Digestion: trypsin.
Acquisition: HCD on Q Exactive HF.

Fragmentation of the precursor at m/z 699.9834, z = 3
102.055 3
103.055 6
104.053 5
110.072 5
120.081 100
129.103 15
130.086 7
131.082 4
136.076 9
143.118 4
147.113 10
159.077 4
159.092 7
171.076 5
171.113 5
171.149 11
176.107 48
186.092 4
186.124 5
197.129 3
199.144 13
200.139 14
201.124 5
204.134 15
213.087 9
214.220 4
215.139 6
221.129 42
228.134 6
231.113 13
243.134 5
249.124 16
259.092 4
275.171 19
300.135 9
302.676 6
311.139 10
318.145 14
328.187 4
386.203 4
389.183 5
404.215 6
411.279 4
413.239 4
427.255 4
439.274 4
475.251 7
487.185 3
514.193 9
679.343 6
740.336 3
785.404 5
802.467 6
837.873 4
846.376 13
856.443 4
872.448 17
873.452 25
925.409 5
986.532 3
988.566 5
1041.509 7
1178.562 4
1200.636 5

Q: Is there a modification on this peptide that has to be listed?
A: No, none to report.

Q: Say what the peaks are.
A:
* 147.113 = y(1)+ +K
* 204.134 = y(2)+ +G
* 275.171 = y(3)+ +A
* 404.215 = y(4)+ +E
* 475.251 = y(5)+ +A
* 679.343 = y(7)+ +GF
* 1041.509 = y(10)+ +TNF
* 1178.562 = y(11)+ +H
* 740.336 = y(13)++ +WD
* 846.376 = y(15)++ +PD
* 925.409 = y(17)++ +SA
* 249.124 = b(2)+ +FT
* 129.103 = y(1)-H2O+
* 130.086 = y(1)-NH3+
* 186.124 = y(2)-H2O+
* 386.203 = y(4)-H2O+
* 231.113 = b(2)-H2O+
* 318.145 = b(3)-H2O+
* 389.183 = b(4)-H2O+
* 221.129 = a(2)+
* 131.082 = int(SA-CO)
* 159.077 = int(SA)
* 213.087 = int(PD)
* 514.193 = int(PDWD)
* 102.055 = immonium E
* 110.072 = immonium H
* 120.081 = immonium F
* 159.092 = immonium W

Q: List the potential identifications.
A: FTSAPDWDHTNFGFAEAGK, secure